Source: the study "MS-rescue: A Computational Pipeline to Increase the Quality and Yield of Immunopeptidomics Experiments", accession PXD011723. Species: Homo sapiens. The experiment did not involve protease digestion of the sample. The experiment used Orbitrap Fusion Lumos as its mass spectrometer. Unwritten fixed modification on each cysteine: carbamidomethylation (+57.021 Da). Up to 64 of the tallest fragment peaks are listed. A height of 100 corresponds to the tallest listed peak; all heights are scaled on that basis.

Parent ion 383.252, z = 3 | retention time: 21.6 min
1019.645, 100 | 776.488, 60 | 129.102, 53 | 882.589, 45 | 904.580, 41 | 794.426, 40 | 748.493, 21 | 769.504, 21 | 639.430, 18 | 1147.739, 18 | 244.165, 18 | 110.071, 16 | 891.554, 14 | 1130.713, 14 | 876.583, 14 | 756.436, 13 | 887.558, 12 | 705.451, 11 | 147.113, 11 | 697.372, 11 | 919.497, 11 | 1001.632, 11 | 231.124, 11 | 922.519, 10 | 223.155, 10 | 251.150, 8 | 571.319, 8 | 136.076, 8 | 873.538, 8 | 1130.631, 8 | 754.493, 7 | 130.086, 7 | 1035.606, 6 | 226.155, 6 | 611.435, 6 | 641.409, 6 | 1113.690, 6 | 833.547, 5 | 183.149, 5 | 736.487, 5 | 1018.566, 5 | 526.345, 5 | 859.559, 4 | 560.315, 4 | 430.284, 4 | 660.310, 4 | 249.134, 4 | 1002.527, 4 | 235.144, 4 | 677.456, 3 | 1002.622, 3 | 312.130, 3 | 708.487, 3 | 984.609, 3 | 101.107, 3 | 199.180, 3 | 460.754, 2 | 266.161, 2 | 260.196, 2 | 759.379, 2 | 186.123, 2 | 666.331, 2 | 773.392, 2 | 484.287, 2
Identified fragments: a1 101.11, immonium H 110.07, y1-H2O 129.10, y1-NH3 130.09, y1 147.11, y2-H2O 226.16, y2 244.17, b2-NH3 249.13, b2 266.16, y6 641.41, y7 769.50, b7 833.55, a8 876.58, y8 882.59, b8-NH3 887.56, b8 904.58, b9-NH3 984.61, b9 1001.63, y9-NH3 1002.62, y9 1019.65, parent 1147.74
Peptide candidates:
  KHLKRVAAPK: very strong, 99%
Molecular formula: C52H94N18O11
Bond coverage: 7 of 9
Measured neutral mass: 1146.734 Da
Order not shown by the fragments: R5-A7